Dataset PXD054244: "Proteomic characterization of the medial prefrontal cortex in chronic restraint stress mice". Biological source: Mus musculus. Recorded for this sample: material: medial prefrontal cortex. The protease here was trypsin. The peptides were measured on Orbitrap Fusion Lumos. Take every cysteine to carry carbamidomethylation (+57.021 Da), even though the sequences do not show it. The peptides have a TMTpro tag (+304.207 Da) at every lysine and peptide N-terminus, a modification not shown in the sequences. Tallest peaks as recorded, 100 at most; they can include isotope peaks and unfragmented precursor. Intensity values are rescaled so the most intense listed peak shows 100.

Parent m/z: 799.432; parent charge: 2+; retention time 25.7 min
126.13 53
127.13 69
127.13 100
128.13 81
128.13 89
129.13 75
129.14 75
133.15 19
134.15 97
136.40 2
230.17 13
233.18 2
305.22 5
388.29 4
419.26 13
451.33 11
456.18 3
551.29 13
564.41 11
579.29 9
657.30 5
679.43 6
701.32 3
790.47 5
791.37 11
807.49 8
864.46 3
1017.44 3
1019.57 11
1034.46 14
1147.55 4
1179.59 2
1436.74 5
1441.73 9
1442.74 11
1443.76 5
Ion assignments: y1 (451.33); y2 (564.41); y3 (679.43); y4 (807.49); y6 (1019.57); y7 (1179.59); b1 (419.26); b2 (579.29); b4 (791.37); b6 (1034.46); b7 (1147.55); y4-17 (790.47); b6-17 (1017.44); a2 (551.29); PDQD internal (456.18); intact tag (305.22); reporter (126.13); reporter (127.13); reporter (127.13); reporter (128.13); reporter (128.13); reporter (129.13); reporter (129.14); reporter (133.15); reporter (134.15)
Hits:
1) NCPDQDLK, probability 99%
PTMs: only the fixed ones
Monoisotopic mass: 1596.8427 Da
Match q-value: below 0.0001
Organism: Mus musculus